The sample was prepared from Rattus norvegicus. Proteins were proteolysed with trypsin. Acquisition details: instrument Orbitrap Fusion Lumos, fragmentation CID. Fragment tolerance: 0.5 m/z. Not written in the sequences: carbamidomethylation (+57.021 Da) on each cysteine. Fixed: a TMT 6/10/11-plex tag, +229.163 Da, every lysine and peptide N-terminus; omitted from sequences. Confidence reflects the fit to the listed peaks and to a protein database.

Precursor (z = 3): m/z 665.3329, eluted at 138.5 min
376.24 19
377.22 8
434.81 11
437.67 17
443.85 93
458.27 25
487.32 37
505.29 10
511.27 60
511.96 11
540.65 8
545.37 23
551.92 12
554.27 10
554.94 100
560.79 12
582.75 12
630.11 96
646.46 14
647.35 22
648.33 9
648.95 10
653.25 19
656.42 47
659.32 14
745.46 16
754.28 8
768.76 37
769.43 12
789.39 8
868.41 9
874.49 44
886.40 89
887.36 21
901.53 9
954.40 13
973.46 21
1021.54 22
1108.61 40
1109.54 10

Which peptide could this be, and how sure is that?
VSTEVEFSPEDSPSVR [high]

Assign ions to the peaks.
y8-H2O^2+ (434.81), y8^2+ (443.85), y4 (458.27), y9^2+ (487.32), b7^2+ (511.27), y5 (545.37), y10-H2O^2+ (551.92), b8^2+ (554.94), y10^2+ (560.79), b4 (646.46), b5 (745.46), b12^2+ (768.76), y7 (789.39), y8-H2O (868.41), b6 (874.49), y8 (886.40), y8 isotope (887.36), b15-H2O^2+ (901.53), y9 (973.46), b7 (1021.54), b8 (1108.61), b8 isotope (1109.54)

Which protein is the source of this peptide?
Phosphoinositide-3-kinase adaptor protein 1 (Pik3ap1, F1M784), residues 207 to 222.